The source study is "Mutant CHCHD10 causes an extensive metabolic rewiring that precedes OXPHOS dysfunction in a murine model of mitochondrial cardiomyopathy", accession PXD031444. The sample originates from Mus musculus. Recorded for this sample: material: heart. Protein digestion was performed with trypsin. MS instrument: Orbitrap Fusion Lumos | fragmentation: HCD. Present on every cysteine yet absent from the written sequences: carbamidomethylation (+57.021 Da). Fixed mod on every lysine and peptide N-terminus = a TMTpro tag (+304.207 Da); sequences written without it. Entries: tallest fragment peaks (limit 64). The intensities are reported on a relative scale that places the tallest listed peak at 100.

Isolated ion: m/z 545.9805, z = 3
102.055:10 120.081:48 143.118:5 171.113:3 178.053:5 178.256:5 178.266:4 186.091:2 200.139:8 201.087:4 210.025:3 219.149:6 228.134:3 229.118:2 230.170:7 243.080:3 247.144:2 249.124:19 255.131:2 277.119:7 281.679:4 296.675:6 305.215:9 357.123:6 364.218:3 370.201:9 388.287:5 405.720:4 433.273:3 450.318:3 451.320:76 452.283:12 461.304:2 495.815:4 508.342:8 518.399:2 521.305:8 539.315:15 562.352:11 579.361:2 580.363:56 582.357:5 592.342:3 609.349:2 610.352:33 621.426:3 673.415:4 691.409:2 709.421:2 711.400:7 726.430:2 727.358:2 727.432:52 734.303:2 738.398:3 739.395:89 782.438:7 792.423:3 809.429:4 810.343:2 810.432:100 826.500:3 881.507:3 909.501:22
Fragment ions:
- 451.320: y1 +K
- 580.363: y2 +E
- 727.432: y3 +F
- 364.218: y3 2+
- 826.500: y4 +V
- 452.283: b1 +F
- 539.315: b2 +S
- 610.352: b3 +A
- 739.395: b4 +E
- 810.432: b5 +A
- 909.501: b6 +V
- 562.352: y2-H2O
- 281.679: y2-H2O 2+
- 709.421: y3-H2O
- 521.305: b2-H2O
- 592.342: b3-H2O
- 792.423: b5-H2O
- 582.357: a3
- 711.400: a4
- 782.438: a5
- 881.507: a6
- 143.118: internal AV-CO
- 171.113: internal AV
- 201.087: internal AE
- 219.149: internal VF-CO
- 247.144: internal VF
- 249.124: internal FE-CO
- 277.119: internal FE
- 102.055: E immonium
- 120.081: F immonium
- 305.215: cleaved tag
Assignment: FSAEAVFEK
Confidence: 99%
Competing matches: none close
Mods: only the fixed ones
Theoretical neutral mass: 1634.9165 Da
Mass error: +1.9 ppm
From protein: Exopolyphosphatase PRUNE1 (Prune1, Q8BIW1)
Taxon: Mus musculus
Measured neutral mass: 1634.920 Da
Residues the ladder does not order: none